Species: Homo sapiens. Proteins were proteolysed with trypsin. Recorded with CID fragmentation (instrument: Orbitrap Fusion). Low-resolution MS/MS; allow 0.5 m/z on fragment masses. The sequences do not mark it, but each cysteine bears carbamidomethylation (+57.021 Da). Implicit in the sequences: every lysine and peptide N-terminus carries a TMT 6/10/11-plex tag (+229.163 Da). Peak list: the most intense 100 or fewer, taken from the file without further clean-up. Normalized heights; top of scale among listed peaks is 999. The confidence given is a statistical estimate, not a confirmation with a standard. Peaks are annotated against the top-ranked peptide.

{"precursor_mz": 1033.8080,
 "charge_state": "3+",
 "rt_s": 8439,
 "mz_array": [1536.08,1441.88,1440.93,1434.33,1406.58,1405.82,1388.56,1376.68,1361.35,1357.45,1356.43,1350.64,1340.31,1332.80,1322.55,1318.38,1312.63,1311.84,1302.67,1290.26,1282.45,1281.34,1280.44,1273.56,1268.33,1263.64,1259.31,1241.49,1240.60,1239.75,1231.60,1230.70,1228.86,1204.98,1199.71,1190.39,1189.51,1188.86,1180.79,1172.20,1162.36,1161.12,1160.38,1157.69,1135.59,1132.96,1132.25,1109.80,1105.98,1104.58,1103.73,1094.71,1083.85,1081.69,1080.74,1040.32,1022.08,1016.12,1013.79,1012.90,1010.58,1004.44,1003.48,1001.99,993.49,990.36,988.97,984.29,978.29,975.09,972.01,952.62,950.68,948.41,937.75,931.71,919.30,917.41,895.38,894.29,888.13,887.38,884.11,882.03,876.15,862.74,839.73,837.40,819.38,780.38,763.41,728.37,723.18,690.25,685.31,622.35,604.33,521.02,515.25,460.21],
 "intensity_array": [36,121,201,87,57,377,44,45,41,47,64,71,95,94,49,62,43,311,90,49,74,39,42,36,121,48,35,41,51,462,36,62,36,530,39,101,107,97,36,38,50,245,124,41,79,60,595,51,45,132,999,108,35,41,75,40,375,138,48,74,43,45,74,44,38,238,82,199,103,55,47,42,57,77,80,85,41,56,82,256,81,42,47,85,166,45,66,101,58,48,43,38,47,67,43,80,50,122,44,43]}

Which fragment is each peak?
622.35 (y7) | 780.38 (y9) | 837.40 (y10) | 894.29 (y11) | 1332.80 (y15) | 1322.55 (b9) | 1003.48 (b15++) | 1103.73 (b17++) | 1132.25 (b18++) | 1160.38 (b19++) | 1189.51 (b20++) | 1239.75 (b21++) | 1268.33 (b22++) | 1311.84 (b23++) | 1340.31 (b24++) | 1405.82 (b25++) | 1434.33 (b26++) | 460.21 (y5-H2O) | 604.33 (y7-H2O) | 819.38 (y10-H2O) | 1302.67 (b23-H2O++) | 1094.71 (y13 or b17-H2O++) | 895.38 (y11 iso1)

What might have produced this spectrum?
EAESCDCLQGFQLTHSLGGGTGSGMGTL, 99%

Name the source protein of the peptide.
Tubulin beta-4A chain (TUBB4A, P04350), residues 123 to 150 (other genes whose proteins hold it: 4).

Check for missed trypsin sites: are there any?
No.

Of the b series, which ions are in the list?
b9, b15, b17, b18, b19, b20, b21, b22, b23, b24, b25 and b26.